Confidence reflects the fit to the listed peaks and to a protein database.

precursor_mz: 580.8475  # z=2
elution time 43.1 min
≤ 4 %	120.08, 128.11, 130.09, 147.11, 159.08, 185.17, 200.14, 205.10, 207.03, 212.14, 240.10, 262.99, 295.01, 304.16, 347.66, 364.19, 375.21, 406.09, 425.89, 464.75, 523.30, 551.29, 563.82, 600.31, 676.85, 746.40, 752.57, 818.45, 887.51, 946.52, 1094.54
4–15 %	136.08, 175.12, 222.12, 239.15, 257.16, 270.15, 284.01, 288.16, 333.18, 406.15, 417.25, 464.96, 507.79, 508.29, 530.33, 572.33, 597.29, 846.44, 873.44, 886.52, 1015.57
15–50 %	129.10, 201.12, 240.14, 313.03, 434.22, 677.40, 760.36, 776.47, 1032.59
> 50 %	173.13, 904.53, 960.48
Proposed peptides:
1. KQQVFLLER (confident)
Molecular formula: C53H89N15O14; Precursor error: +7.8 ppm; Backbone bonds with an ion: 8 of 8; Protein: Mitochondrial genome maintenance exonuclease 1 (MGME1, Q9BQP7); Residues: 143-151; Observed mass: 1159.680 Da; Order not fixed by the main ion series: none
Interpreted peaks: 904.53 = y7; 1032.59 = y8; 776.47 = y6; 677.40 = y5; 240.14 = b2-NH3; 175.12 = y1; 572.33 = precursor-NH3++; 239.15 = b2-H2O; 507.79 = y8-H2O++; 530.33 = y4; 1015.57 = y8-NH3; 508.29 = y8-NH3++; 257.16 = b2; 417.25 = y3; 886.52 = y7-H2O; 887.51 = y7-NH3; 120.08 = imm. F; 304.16 = y2

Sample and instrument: Material from Homo sapiens was analysed. Fragmentation used: HCD.